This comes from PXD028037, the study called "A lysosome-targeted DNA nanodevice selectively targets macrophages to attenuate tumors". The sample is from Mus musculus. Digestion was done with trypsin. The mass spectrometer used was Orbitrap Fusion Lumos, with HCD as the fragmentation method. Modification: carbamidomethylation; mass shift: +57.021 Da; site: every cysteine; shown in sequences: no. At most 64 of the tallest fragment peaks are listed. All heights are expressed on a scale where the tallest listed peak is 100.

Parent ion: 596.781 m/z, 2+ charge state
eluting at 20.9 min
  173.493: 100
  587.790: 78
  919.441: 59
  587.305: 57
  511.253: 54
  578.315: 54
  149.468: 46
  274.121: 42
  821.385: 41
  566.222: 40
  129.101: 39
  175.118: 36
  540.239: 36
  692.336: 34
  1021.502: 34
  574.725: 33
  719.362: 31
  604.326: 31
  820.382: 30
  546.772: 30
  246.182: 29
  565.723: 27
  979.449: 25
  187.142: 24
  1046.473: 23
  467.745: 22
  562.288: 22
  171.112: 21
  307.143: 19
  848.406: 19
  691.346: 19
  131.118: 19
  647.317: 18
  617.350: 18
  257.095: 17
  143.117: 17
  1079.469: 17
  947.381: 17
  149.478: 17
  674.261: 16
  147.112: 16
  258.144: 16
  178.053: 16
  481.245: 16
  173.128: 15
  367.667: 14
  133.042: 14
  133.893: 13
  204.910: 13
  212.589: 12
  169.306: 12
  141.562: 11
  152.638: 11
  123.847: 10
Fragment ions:
* 147.11 = y(1) +K
* 246.18 = y(2) +V
* 604.33 = y(5) +DKD
* 719.36 = y(6) +N[+0.9840]
* 848.41 = y(7) +E
* 919.44 = y(8) +A
* 1079.47 = y(9) +C
* 540.24 = y(9)(2+)
* 274.12 = b(2) +IC
* 947.38 = b(8)
* 129.10 = y(1)-18
* 587.31 = y(5)-17
* 133.04 = imm C(cam)
Suggested sequence: ICAEN[+0.9840]DKDVK (confident)
Share of listed intensity explained: 27%
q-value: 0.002
Neutral mass: 1191.547 Da